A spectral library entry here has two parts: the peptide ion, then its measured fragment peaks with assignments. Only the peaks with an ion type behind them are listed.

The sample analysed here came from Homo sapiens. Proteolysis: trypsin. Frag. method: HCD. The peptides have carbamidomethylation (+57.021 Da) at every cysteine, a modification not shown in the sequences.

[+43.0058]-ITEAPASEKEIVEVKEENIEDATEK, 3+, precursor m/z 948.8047
129.102 100 a_1
130.086 8 y_1-NH3
147.112 11 y_1
157.097 37 b_1
203.102 10 internal TE-CO
213.086 10 internal TE-H2O
231.097 41 internal TE
240.134 52 b_2-H2O
258.144 54 b_2
276.154 8 y_2
302.134 26 internal TEA
369.176 81 b_3-H2O
377.202 12 y_3
385.171 11 internal PASE
387.187 65 b_3
448.240 32 y_4
458.224 23 b_4
513.266 15 internal PASEK
563.268 19 y_5
642.308 17 internal PASEKE
653.312 11 y_11^2+
692.308 21 y_6
702.843 10 y_12^2+
805.388 8 y_7
919.435 19 y_8
1002.006 8 y_17^2+
1048.474 21 y_9
1110.040 8 y_19^2+
1159.503 11 y_10-H2O
1177.522 32 y_10
1185.093 17 y_21-H2O^2+
1194.093 62 y_21^2+
1212.593 7 b_11
1229.613 21 y_22^2+
1285.619 11 y_23-NH3^2+
1294.125 10 y_23^2+
1305.614 37 y_11
1344.646 9 y_24^2+
1404.684 22 y_12
1533.726 25 y_13
1632.800 20 y_14
Estimated probability: 0.99

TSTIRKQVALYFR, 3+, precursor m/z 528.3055
120.080 7 Imm-F
136.075 8 Imm-Y
158.092 3 y_1-NH3
161.091 28 a_2
171.076 11 b_2-H2O
175.118 17 y_1
189.086 14 b_2
272.123 3 b_3-H2O
322.185 6 y_2
399.233 6 b_7-H2O^2+
408.237 8 b_7^2+
457.774 3 b_8^2+
465.613 5 y_11^3+
485.248 23 y_3
494.622 7 y_12^3+
494.955 8 y_12^3+ isotope
522.628 9 p-NH3^3+
582.331 3 y_9-NH3^2+
590.847 8 y_9^2+
598.330 30 y_4
647.390 25 y_10^2+
669.369 40 y_5
689.401 6 y_11-NH3^2+
697.913 100 y_11^2+
732.915 5 y_12-NH3^2+
733.421 5 y_12-NH3^2+ isotope
741.432 49 y_12^2+
768.435 18 y_6
Estimated probability: 0.99